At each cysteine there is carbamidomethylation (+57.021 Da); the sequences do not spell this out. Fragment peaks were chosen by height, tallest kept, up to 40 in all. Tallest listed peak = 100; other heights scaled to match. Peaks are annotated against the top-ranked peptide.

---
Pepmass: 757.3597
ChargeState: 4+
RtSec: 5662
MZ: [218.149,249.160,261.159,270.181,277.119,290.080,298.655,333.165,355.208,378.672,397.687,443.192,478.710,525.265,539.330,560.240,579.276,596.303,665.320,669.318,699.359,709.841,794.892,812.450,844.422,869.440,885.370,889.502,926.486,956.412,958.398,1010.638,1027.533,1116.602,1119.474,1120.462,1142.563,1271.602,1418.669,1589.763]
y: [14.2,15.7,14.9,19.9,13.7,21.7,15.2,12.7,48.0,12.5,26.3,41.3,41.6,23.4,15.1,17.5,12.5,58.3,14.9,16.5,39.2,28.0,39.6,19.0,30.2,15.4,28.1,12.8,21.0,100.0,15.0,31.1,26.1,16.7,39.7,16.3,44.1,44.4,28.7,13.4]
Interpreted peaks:
y(2)+: 218.149
y(3)+: 355.208
y(5)+: 539.330
y(6)+: 699.359
y(7)+: 812.450
y(8)+: 926.486
y(9)+: 1027.533
y(10)+: 1142.563
y(11)+: 1271.602
y(12)+: 1418.669
y(12)++: 709.841
y(14)++: 794.892
y(15)++: 844.422
internal-LVG: 270.181
Proposed peptides:
  (carb)-M(ox)ALQEACEAYLVGLFEDTNLCAIHAK 90%
Elemental formula: C130H204N34O43S3
Monoisotopic mass: 3025.3984 Da
Source protein: Histone H3.1 (H3C1, P68431)
Position in protein: 91-116
Taxon: Homo sapiens
Residues whose order the peaks leave open: M1-L11, G13-L14, A22-I23, A25-K26

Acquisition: This sample is of Homo sapiens origin. Experimental condition: material: lung tissue; clinical group: adjacent non-malignant lung tissue; method: nanoLC-MS/MS, Q Exactive Plus, data-dependent, label-free. The fragments were produced by HCD.